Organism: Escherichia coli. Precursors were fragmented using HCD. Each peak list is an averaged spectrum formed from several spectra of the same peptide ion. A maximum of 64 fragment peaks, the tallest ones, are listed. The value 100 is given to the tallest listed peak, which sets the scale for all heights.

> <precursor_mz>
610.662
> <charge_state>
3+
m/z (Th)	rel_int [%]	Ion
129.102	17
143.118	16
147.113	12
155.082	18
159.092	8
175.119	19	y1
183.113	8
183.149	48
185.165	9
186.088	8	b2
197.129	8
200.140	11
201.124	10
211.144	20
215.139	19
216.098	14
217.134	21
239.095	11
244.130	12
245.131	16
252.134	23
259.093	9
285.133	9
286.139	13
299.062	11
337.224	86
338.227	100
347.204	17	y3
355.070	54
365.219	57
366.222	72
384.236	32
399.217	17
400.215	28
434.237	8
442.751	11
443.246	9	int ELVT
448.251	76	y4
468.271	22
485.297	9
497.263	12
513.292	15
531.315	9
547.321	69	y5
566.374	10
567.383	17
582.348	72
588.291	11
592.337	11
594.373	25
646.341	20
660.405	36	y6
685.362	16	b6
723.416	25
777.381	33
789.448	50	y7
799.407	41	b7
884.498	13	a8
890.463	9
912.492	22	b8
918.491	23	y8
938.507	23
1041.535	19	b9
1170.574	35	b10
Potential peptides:
1. GQTRIENLEELVTATR	very strong
Share of listed intensity explained: 29%
Backbone bonds with an ion: 10 of 15
Species: Escherichia coli
Stretches of unproven order: G1-Q2, T3-E6, A14-T15